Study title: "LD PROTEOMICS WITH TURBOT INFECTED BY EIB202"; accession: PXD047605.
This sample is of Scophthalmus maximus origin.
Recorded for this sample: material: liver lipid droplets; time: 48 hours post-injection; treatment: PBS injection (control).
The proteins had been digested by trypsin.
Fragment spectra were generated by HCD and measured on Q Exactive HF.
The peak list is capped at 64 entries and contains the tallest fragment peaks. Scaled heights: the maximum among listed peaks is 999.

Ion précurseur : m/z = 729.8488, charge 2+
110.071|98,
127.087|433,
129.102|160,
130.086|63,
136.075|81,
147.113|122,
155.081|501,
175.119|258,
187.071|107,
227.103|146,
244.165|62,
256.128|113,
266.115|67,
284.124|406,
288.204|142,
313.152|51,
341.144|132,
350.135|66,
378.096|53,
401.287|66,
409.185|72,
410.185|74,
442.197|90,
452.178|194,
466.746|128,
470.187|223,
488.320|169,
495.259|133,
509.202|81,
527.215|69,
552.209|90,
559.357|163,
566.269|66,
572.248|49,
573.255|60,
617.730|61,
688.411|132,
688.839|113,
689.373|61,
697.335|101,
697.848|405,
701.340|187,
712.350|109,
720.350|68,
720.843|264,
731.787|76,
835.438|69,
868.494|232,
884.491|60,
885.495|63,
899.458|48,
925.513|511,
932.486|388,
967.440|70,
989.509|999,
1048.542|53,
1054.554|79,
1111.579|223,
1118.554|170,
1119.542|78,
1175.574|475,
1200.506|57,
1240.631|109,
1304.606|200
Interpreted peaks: y1 at 175.119; y2 at 288.204; y3 at 401.287; y4 at 488.320; y5 at 559.357; y7 at 835.438; y8 at 932.486; y8^2 at 466.746; y9 at 989.509; y9^2 at 495.259; y10 at 1118.554; y11 at 1175.574; y12 at 1304.606; y13^2 at 701.340; b2 at 155.081; b3 at 284.124; b4 at 341.144; b5 at 470.187; b6 at 527.215; y8-64 at 868.494; y9-64 at 925.513; y10-64 at 1054.554; y11-64 at 1111.579; b3-18 at 266.115; b5-18 at 452.178; b6-18 at 509.202; a2 at 127.087; a3 at 256.128; a4 at 313.152; a5 at 442.197; precursor-64^2 at 697.848; precursor-18^2 at 720.843; int. EG at 187.071; int. PE at 227.103
Sequence: GPEGEGPM(+15.99)EASIIR (prob. 0.99)
Calculated monoisotopic mass: 1457.6820 Da; Precursor mass error: +0.7 ppm; Intensity explained: 77%; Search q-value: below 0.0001; Measured neutral mass: 1457.683 Da; Residues whose order the peaks leave open: M8-E9